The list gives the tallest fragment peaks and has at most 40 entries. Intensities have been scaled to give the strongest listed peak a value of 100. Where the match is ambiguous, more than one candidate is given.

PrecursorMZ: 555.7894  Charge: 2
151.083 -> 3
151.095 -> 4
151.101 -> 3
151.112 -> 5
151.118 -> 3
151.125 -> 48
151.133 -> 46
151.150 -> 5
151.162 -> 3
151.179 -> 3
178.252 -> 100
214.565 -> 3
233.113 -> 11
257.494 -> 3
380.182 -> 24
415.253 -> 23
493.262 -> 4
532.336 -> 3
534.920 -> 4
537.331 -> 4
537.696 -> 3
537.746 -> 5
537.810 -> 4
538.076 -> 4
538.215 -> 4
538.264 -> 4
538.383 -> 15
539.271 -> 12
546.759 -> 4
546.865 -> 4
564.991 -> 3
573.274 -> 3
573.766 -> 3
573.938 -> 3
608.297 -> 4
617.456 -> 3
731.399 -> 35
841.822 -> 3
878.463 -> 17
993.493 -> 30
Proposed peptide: ILFEDIFDV (fairly high, 85%); else RQFWIFDV (very low, 15%)
Modified residues: none; Mass error: -0.2 ppm; Bond coverage: 5 of 8; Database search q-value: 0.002; Source protein: DNA-directed RNA polymerases I, II, and III subunit RPABC3 (POLR2H, P52434); Stretches of unproven order: I1-E4
Peak assignments (top candidate):
y2+ 233.113
y3+ 380.182
y4+ 493.262
y5+ 608.297
b6+ 731.399
b7+ 878.463
b8+ 993.493

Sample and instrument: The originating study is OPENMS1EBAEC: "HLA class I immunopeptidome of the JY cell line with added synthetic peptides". The sample was obtained from Homo sapiens. Experimental condition: strain: JY cell line. There was no protease digestion in this experiment. MS/MS fragmentation: CID.